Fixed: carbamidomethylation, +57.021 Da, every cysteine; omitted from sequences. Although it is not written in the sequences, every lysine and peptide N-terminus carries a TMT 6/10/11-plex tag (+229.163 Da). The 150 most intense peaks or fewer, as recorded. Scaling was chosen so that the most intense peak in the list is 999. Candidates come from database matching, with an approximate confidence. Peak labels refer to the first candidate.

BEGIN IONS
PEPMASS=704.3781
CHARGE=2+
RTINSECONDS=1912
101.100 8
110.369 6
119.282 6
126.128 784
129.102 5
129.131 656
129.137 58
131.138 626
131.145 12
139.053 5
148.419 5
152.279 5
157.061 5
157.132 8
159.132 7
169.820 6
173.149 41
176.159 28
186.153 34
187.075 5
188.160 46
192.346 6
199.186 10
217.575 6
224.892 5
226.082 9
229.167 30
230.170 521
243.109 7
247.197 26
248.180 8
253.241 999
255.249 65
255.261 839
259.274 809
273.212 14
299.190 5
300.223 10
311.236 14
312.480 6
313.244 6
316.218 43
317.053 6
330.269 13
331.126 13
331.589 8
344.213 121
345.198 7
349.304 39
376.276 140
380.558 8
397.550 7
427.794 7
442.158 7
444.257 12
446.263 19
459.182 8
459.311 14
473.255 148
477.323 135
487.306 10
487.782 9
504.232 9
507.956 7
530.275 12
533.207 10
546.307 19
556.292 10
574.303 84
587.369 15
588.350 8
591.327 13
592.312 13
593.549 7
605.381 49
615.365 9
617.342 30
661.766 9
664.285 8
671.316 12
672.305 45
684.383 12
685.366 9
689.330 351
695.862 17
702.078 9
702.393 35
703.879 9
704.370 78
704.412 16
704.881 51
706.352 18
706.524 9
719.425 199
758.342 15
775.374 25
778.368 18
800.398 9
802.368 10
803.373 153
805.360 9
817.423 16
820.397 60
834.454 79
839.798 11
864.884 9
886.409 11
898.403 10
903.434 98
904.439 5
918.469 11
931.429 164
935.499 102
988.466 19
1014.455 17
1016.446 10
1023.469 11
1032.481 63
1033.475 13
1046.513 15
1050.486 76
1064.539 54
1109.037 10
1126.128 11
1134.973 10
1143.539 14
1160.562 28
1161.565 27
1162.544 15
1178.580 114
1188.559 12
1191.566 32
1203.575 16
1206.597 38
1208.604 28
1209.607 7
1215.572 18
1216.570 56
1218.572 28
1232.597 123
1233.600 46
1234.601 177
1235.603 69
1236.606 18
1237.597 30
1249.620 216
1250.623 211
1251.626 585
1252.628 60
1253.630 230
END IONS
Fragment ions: 376.276 = y1 +K | 477.323 = y2 +T | 605.381 = y3 +Q | 719.425 = y4 +N | 834.454 = y5 +D | 935.499 = y6 +T | 1064.539 = y7 +E | 344.213 = b1 +N | 473.255 = b2 +E | 574.303 = b3 +T | 689.330 = b4 +D | 803.373 = b5 +N | 931.429 = b6 +Q | 1032.481 = b7 +T | 459.311 = y2-H2O | 587.369 = y3-H2O | 588.350 = y3-NH3 | 702.393 = y4-NH3 | 817.423 = y5-NH3 | 918.469 = y6-NH3 | 556.292 = b3-H2O | 671.316 = b4-H2O | 672.305 = b4-NH3 | 316.218 = a1 | 546.307 = a3 | 775.374 = a5 | 903.434 = a6 | 695.862 = prec-NH3^2+ | 331.126 = int. TDN | 459.182 = int. TDNQ | 230.170 = intact tag | 126.128 = tag reporter | 129.131 = tag reporter | 129.137 = tag reporter | 131.138 = tag reporter | 131.145 = tag reporter | 904.439 = a6 isotope | 1033.475 = b7 isotope
Candidate: NETDNQTK 0.99
Theoretical neutral mass: 1406.7407 Da; Precursor mass error: +0.7 ppm; Backbone bonds with an ion: 7 of 7; Protein match: Tektin (MGAL_10B039022, A0A8B6CY60); Organism: Mytilus galloprovincialis; Observed mass: 1406.742 Da; Residues whose order the peaks leave open: none

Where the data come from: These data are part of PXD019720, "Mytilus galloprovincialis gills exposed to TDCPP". Sample source (organism): Mytilus galloprovincialis. Sample conditions: run type: fraction series; material: gills; mixed conditions: control, solvent control (acetone) and TDCPP 10 µg/L at 7 and 28 days; extract: high pH reversed-phase peptide fraction; fraction: fraction 1. Peptides were generated by digestion with trypsin. Source instrument: LTQ Orbitrap Elite.